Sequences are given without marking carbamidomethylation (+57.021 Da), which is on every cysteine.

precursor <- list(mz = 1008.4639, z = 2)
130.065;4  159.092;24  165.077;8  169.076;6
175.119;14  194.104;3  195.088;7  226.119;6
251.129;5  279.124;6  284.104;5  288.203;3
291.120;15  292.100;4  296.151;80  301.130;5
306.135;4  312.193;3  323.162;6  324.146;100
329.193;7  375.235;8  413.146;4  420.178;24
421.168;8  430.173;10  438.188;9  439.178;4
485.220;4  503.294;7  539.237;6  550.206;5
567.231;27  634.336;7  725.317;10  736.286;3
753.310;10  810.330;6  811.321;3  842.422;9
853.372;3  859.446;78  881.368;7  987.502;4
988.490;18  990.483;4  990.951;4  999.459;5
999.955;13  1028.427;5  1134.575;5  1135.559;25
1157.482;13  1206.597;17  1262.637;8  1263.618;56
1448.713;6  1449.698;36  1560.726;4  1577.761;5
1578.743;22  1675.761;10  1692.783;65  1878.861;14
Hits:
1. HWNEWGAFQ(deam)PQMQSLR (99%)
Modified residues: deamidation on Q9
Formula: C91H126N26O25S
Calculated monoisotopic mass: 2014.9108 Da
Mass error: +1.2 ppm
Backbone bonds with an ion: 14 of 15
Species: Homo sapiens
Precursor neutral mass: 2014.913 Da
Order not fixed by the main ion series: P10-Q11
Fragment annotation:
159.092  imm(W)
175.119  y1+
226.119  internal-PQ
288.203  y2+
296.151  a2+
301.130  internal-WN
306.135  b2-H2O+
324.146  b2+
375.235  y3+
420.178  b3-H2O+
430.173  internal-WNE
438.188  b3+
485.220  internal-PQMQ
503.294  y4+
539.237  a4+
550.206  b4-NH3+
567.231  b4+
634.336  y5+
725.317  a5+
736.286  b5-NH3+
753.310  b5+
810.330  b6+
842.422  y7-NH3+
853.372  a7+
859.446  y7+
881.368  b7+
988.490  y8+
999.459  p-H2O++
999.955  p-NH3++
1135.559  y9+
1157.482  b9+
1206.597  y10+
1263.618  y11+
1449.698  y12+
1560.726  y13-H2O+
1578.743  y13+
1675.761  y14-NH3+
1692.783  y14+
1878.861  y15+

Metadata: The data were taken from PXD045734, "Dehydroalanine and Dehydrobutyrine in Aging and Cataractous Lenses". The sample was sourced from Homo sapiens. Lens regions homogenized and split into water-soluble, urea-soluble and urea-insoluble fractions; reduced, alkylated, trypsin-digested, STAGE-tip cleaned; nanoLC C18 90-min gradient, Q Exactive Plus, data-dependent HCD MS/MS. Sample conditions: material: lens fiber cells; extract: urea-soluble fraction. The enzyme used for digestion was trypsin. MS/MS fragmentation: HCD.